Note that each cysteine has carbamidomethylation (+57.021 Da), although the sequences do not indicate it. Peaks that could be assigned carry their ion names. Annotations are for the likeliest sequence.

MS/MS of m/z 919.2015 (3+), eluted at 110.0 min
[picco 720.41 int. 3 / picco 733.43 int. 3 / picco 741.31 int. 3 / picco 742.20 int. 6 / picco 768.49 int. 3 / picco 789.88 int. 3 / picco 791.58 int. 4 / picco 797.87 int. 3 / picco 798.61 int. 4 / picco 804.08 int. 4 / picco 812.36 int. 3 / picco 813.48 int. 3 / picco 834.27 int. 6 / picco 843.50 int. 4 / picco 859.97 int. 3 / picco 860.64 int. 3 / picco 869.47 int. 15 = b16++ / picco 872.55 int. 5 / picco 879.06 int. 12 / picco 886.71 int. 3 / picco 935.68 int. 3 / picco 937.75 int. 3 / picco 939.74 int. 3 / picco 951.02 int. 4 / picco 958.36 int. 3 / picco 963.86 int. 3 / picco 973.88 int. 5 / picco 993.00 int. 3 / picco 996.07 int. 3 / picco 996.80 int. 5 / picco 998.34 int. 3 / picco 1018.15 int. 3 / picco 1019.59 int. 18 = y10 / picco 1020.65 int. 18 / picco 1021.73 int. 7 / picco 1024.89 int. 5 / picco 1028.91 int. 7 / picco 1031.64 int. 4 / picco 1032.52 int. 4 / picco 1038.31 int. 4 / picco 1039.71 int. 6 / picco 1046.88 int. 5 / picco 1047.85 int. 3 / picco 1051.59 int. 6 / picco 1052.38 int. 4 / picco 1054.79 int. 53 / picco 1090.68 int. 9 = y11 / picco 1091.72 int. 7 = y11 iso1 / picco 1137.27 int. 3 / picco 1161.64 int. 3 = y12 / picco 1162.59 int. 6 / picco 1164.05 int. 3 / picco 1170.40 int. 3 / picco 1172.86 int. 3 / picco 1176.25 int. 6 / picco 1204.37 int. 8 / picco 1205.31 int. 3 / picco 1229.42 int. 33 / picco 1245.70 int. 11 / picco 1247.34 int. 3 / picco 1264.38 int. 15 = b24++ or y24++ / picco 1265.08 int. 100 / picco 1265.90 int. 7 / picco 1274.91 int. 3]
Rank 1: DLKEVRETIIANVIAAPARPNAIAPL (confidence 60%)
Neutral mass: 2754.583 Da

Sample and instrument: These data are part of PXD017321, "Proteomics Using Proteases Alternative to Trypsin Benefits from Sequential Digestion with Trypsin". Sampled organism(s): Schizosaccharomyces pombe OY26. Sample details: strain: oy26; material: whole cell lysate; extract: in-gel digest with AspN. The protease used was Asp-N. The measurements used LTQ Orbitrap Elite as the mass spectrometer and CID for fragmentation. Fragment tolerance: 0.5 m/z.